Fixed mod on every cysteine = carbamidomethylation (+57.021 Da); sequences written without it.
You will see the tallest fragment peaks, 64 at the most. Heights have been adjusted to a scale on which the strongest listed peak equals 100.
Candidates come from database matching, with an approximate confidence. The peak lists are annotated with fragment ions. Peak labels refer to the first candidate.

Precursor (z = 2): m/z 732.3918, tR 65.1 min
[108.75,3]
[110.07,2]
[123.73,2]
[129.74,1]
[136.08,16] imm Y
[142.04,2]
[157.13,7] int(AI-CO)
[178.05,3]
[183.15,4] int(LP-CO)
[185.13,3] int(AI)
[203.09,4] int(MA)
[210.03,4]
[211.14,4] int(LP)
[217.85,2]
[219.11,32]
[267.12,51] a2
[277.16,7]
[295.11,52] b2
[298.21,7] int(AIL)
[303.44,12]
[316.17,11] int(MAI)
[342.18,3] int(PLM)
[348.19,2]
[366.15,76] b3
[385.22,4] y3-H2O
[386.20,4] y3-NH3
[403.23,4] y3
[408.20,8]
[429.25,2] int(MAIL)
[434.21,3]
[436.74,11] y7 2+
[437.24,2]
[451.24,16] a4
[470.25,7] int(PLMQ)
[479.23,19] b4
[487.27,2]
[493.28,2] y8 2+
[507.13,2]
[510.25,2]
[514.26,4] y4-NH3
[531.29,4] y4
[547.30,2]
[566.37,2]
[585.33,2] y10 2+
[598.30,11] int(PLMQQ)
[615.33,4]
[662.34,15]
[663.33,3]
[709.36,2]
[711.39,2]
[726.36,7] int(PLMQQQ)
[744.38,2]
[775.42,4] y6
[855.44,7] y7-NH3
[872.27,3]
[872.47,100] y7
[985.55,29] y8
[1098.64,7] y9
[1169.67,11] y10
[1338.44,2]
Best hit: YMAILPLMQQQK (99%)
Mods: none; Chemical formula: C66H110N16O17S2; Explained intensity: 79%; Cleavages seen: 7 of 11; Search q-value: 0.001; From protein: Exosome complex component 10 homolog (Dvir\GJ23053, B4M173); Location: 676-687; Protein's organism: Drosophila virilis; Residues the ladder does not order: Y1-M2, L7-M8, Q10-K12

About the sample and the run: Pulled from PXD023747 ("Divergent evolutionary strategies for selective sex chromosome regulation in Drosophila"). The sample analysed here came from Drosophila virilis. The study asks how the dosage compensation complex selects X-chromosome binding sites in Drosophila virilis compared with D. melanogaster. FLAG-tagged virilis MSL2 was affinity-purified and its interacting proteins identified by label-free mass spectrometry against FLAG-only control pull-downs, with 4 biological replicates each. Sample details: treatment: FLAG-only control pull-down; extract: anti-FLAG affinity purification, on-bead tryptic digest. Protein digestion was performed with trypsin. These are HCD spectra acquired on Q Exactive HF.